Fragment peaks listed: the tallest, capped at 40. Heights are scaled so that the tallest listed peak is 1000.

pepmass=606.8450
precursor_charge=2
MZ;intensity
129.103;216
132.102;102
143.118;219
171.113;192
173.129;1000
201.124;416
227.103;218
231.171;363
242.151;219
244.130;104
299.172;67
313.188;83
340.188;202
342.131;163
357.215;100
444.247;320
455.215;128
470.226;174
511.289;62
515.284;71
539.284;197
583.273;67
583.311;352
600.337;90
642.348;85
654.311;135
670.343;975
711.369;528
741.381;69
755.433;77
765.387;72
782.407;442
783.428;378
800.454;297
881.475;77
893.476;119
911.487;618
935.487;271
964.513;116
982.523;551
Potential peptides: {"TVKDPELQAVL": "secure"}
Mods: none; Elemental formula: C54H93N13O18; Matched intensity: 71%; Bonds covered: 7 of 10; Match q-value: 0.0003; Species: Caenorhabditis elegans; Measured neutral mass: 1211.675 Da
Peak assignments: 132.102 = y1; 143.118 = int AV-CO; 171.113 = int AV; 173.129 = a2; 201.124 = b2; 227.103 = int PE; 231.171 = y2; 242.151 = int LQ; 244.130 = int KD; 299.172 = int QAV; 313.188 = int LQA; 340.188 = int PEL; 342.131 = int DPE; 444.247 = b4; 455.215 = int DPEL; 470.226 = int KDPE; 539.284 = int PELQA; 642.348 = a6; 670.343 = b6; 755.433 = a7; 783.428 = b7; 893.476 = b8-H2O; 911.487 = b8; 964.513 = b9-H2O; 982.523 = b9

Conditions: The sample under study is from Caenorhabditis elegans. The study asks whether the disordered C-terminal domain of the synaptonemal complex protein SYP-4 carries phosphorylation sites that regulate meiotic crossovers in C. elegans. HA-tagged SYP-4 was immunoprecipitated from meiotic nuclei of synchronised young adults (three biological replicates; two trypsin-digested, one chymotrypsin-digested) and analysed for phosphosites. There are no treatment or genotype comparisons. Sample details: strain: syp-4::ha(ie29); gfp::cosa-1(meIs8); genotype: HA-tagged SYP-4, GFP-tagged COSA-1; material: meiotic nuclei from germline; time: young adult (48 hours after L1); medium: peptone-enriched nematode growth medium with E. coli OP50; treatment: bait: anti-HA antibody (SYP-4::HA); extract: anti-HA immunoprecipitation, in-gel digestion. The protease used was chymotrypsin.